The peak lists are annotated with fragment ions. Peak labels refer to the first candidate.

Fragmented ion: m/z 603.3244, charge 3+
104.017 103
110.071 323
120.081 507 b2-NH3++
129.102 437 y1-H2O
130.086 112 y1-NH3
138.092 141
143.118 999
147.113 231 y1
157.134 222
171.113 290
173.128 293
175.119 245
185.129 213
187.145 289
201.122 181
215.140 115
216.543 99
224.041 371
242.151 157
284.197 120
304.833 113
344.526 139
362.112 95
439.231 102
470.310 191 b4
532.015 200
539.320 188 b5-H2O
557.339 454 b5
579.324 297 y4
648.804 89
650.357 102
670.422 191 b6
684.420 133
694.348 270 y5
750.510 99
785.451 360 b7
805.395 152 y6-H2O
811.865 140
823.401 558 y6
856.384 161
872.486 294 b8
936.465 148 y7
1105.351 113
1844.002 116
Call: RVTISLDSLEDERFK
Conf.: very strong, 99%
Alternatives: n/a
Formula: C78H130N22O27
Intensity explained: 43%
Protein: GTP 3',8-cyclase (moaA, P39757)

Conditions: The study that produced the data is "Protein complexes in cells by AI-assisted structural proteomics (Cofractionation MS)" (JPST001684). The biological source of the sample is Bacillus subtilis subsp. subtilis str. 168. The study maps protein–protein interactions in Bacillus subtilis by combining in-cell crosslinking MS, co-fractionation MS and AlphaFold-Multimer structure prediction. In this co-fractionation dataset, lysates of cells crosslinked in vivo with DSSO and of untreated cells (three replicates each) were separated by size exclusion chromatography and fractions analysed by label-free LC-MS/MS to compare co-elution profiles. Proteolytic enzyme: trypsin. Measured on Q Exactive.